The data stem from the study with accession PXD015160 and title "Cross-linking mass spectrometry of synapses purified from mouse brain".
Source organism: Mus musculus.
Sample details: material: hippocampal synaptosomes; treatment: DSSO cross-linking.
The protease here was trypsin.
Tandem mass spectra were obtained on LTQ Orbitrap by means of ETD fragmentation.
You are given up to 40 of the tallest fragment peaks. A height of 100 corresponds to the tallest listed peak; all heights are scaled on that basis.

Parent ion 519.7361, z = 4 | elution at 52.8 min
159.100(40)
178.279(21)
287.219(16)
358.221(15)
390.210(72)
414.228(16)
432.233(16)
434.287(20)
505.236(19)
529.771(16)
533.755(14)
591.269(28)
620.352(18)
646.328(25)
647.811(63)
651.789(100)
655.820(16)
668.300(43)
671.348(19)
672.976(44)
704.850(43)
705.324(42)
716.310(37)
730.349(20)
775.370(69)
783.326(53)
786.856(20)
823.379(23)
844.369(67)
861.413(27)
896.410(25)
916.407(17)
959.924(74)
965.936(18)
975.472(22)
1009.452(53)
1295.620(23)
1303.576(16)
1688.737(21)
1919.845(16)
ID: ESRDYDLDHPGEVDSVSR
Posterior probability: 0.99
PTMs: none; Formula: C85H130N26O35; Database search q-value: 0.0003; Measured neutral mass: 2074.915 Da
Ion assignments: 159.100 [z1], 390.210 [c3], 432.233 [z4], 505.236 [c4], 533.755 [z10^2+], 591.269 [z11^2+], 646.328 [z6], 647.811 [z12^2+], 651.789 [c11^2+], 668.300 [c5], 705.324 [z13^2+], 716.310 [c12^2+], 775.370 [z7], 783.326 [c6], 786.856 [z14^2+], 844.369 [z15^2+], 896.410 [c7], 916.407 [c16^2+], 959.924 [c17^2+], 965.936 [z17^2+], 1295.620 [z12+1], 1688.737 [z15+1]